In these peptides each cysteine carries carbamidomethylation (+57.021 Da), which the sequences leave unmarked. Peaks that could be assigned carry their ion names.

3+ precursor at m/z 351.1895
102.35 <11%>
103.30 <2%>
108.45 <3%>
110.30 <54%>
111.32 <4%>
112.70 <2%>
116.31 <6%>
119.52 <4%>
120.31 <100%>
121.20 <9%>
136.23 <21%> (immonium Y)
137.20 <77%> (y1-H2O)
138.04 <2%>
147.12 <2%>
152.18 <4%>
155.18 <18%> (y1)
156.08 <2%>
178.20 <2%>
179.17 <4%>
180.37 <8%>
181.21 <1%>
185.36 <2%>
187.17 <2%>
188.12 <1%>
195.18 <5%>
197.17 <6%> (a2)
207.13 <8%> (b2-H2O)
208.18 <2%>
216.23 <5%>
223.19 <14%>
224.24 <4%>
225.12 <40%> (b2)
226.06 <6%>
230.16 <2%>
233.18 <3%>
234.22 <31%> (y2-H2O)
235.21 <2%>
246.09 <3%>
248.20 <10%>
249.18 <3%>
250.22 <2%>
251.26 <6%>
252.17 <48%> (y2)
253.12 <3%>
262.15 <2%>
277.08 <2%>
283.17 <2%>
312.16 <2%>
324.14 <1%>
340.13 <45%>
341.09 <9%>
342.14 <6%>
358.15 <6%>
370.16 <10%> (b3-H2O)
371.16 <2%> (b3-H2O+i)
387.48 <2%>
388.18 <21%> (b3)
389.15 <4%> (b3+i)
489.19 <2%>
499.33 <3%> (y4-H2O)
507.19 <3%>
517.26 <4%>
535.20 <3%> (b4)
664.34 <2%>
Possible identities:
1) HSYFEK[Label:13C(6)15N(2)]PK[Label:13C(6)15N(2)], probability 0.98
Modifications: a heavy SILAC label on K6 and a heavy SILAC label on K8
Elemental formula: C37[13C]12H70N8[15N]4O13
Precursor mass error: -0.2 ppm
Share of listed intensity explained: 43%
Bond coverage: 5 of 7
Protein: Protein Red (IK, Q13123)
Residues: 381-388
Protein's organism: Homo sapiens

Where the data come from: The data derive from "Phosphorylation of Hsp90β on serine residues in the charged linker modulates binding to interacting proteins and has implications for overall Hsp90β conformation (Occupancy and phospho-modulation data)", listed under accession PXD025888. The material is from Homo sapiens. Spectra from Orbitrap Fusion. MS2 resolution: low (0.5 m/z tolerance).